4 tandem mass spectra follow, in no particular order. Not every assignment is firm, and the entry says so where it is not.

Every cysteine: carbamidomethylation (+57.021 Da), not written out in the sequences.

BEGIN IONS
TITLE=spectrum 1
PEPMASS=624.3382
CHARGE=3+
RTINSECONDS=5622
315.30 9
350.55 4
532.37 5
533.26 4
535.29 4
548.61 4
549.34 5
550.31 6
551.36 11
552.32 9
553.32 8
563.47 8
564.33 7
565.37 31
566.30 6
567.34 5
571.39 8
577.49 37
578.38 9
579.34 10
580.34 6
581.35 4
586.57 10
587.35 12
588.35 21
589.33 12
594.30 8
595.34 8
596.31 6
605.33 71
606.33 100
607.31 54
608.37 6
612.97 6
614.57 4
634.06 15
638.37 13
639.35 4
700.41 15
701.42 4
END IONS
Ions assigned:
700.41,b6
586.57,y10^2
571.39,b5
701.42,b6 13C
Hits:
#1 VLDDKEERPSLRSQAK | tentative
Observed mass: 1869.993 Da

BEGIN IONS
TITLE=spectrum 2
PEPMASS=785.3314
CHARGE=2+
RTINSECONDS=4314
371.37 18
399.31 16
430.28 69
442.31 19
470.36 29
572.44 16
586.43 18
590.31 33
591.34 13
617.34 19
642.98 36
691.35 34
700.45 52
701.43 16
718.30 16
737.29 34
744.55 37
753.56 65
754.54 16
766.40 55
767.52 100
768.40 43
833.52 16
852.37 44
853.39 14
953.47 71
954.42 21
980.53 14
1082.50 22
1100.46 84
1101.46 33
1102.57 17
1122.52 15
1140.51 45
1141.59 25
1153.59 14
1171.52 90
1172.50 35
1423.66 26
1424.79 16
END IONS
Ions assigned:
1171.52,y10
1100.46,y9
953.47,y8
430.28,y4
700.45,y12^2
1140.51,b10
852.37,y7
642.98,y11^2
1172.50,y10 13C
737.29,y6
1101.46,y9 13C
590.31,y5
470.36,b5
1423.66,b13
1141.59,b10 13C
1082.50,y9-18
954.42,y8 13C
442.31,a5
617.34,b6
371.37,a4
586.43,y10^2
833.52,b8
718.30,b7
1424.79,b13 13C
399.31,b4
1122.52,b10-18
853.39,y7 13C
980.53,b9
591.34,y5 13C
Hits:
#1 GLDIAM(+15.99)TDM(+15.99)CPGEK | confident
PTMs: oxidation on M6 and oxidation on M9 | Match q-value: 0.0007 | Observed mass: 1568.648 Da

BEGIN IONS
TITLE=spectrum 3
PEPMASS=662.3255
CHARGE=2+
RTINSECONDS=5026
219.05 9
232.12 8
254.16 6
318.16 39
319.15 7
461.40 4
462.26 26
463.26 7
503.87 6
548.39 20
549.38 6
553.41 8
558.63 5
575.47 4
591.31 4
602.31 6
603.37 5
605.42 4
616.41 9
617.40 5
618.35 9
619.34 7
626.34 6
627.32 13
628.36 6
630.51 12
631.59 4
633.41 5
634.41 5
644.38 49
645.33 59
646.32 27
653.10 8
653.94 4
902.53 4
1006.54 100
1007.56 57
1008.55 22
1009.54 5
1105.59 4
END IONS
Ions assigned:
1006.54,y8
1007.56,y8 13C
318.16,b3
219.05,b2
653.10,parent-18^2
553.41,y9^2
503.87,y8^2
1105.59,y9
902.53,b8
Hits:
#1 M(+15.99)AVPTCLLQM(+15.99)K | fairly confident
PTMs: oxidation on M1 and oxidation on M10 | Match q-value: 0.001 | Observed mass: 1322.636 Da

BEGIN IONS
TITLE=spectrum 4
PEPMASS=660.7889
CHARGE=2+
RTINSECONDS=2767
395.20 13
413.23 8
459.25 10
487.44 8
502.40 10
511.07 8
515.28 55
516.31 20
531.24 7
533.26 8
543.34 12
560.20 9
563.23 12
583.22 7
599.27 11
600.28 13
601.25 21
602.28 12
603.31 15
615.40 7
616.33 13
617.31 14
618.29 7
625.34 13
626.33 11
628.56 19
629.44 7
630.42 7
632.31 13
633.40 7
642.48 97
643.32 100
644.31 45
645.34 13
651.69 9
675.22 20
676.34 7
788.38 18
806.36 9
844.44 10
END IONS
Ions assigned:
515.28,y5
675.22,b6-18
516.31,y5 13C
788.38,b7-18
459.25,b4-18
844.44,y8
806.36,b7
651.69,parent-18^2
560.20,b5-18
676.34,b6-18 13C
Hits:
#1 EEAM(+15.99)TDLPAGDR | leaning
Observed mass: 1319.563 Da

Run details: Derived from Homo sapiens. The study compares the proteome of ruptured (ulcerated) regions of human carotid atherosclerotic plaques with stable plaque tissue from the same specimens, using the PROTOMAP approach. The proteins were cleaved with trypsin. Fragmentation was done with CID. Fragment tolerance: 0.5 m/z.